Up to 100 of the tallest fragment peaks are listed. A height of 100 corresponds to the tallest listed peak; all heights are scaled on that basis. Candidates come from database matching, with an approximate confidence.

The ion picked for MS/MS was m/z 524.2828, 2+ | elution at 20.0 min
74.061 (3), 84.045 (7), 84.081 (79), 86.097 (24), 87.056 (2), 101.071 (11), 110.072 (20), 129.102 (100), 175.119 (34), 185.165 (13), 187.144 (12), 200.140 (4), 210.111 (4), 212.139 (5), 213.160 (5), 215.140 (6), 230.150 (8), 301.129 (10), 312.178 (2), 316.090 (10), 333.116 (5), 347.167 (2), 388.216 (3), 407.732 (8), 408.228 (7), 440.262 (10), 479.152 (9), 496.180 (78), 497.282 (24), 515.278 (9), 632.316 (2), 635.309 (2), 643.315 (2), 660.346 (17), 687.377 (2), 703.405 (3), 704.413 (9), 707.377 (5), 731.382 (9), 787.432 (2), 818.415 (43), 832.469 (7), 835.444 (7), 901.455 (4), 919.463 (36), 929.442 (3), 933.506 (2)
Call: KTSAYGPPAR
Confidence in the match: 0.99
Other contenders: -
Formula: C46H74N14O14
Theoretical neutral mass: 1046.5509 Da
Precursor error: +0.1 ppm
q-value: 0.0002
Protein match: WW domain-binding protein 11 (Wbp11, Q923D5)
Residues: 169-178
Protein's organism: Mus musculus
Stretches of unproven order: P7-A9
Labelled peaks:
ion	m/z
immonium T	74.061
immonium K-NH3	84.081
y1	175.119
b2-H2O	212.139
b2	230.150
b4	388.216
y4	440.262
y5	497.282
p-H2O²⁺	515.278
y6-NH3	643.315
y6	660.346
y7	731.382
y8	818.415
y9-H2O	901.455
y9	919.463

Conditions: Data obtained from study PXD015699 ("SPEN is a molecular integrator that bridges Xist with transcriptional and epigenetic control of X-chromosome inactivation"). Taxonomy: Mus musculus. Experimental condition: material: nuclear extract; extract: GFP-trap immunoprecipitate. Digested with trypsin. MS instrument: Q Exactive HF-X | fragmentation: HCD.